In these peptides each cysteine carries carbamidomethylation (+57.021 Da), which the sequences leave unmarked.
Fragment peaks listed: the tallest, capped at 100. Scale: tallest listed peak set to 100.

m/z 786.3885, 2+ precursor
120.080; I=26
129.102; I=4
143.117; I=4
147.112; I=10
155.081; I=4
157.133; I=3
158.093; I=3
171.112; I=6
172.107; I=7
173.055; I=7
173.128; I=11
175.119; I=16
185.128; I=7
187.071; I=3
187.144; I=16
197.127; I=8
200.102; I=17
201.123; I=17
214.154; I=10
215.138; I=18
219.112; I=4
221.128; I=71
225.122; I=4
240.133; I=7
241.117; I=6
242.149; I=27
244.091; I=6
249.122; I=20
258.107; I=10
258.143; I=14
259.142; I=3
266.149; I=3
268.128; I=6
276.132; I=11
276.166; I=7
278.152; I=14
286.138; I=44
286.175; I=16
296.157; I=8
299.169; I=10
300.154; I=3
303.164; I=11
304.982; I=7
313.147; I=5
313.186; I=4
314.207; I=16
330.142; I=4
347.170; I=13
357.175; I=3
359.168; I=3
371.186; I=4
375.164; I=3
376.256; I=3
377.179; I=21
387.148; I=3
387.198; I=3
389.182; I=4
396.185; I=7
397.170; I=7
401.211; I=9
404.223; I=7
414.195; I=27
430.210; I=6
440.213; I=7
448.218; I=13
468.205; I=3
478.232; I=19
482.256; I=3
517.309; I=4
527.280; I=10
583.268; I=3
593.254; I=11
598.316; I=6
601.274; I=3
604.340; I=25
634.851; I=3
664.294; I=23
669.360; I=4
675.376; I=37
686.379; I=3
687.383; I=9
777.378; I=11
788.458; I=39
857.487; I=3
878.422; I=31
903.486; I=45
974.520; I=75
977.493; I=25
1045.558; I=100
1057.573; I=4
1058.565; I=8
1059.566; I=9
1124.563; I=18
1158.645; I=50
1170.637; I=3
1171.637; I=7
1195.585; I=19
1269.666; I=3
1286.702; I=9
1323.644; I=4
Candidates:
* TFQAFVTIADAEMK (confidence 0.99)
Modifications: none
Molecular formula: C71H110N16O22S
Calculated monoisotopic mass: 1570.7701 Da
Bonds covered: 11 of 13
Protein's organism: Mus musculus
Observed mass: 1570.762 Da
Identified fragments: 147.11: y1 | 278.15: y2 | 478.23: y4 | 593.25: y5 | 664.29: y6 | 777.38: y7 | 878.42: y8 | 977.49: y9 | 1124.56: y10 | 1195.59: y11 | 1323.64: y12 | 249.12: b2 | 377.18: b3 | 448.22: b4 | 129.10: y1-H2O | 389.18: y3-H2O | 359.17: b3-H2O | 430.21: b4-H2O | 221.13: a2 | 258.11: internal ADA | 286.18: internal TIA | 300.15: internal IAD | 314.21: internal VTI | 347.17: internal FQA | 387.15: internal ADAE | 120.08: immonium F

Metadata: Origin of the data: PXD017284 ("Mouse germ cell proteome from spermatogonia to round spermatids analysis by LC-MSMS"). The sample comes from Mus musculus. Proteomic profiling of mouse male germ cells isolated at nine sub-stages of spermatogenesis, from spermatogonia through meiosis to round spermatids. Each sample's peptides were split into five high-pH fractions and each fraction was analysed three times. Sample details: material: male germ cells; fraction: fraction 3. Proteolysis: trypsin. The instrument in this experiment was Q Exactive HF; ions were fragmented by HCD.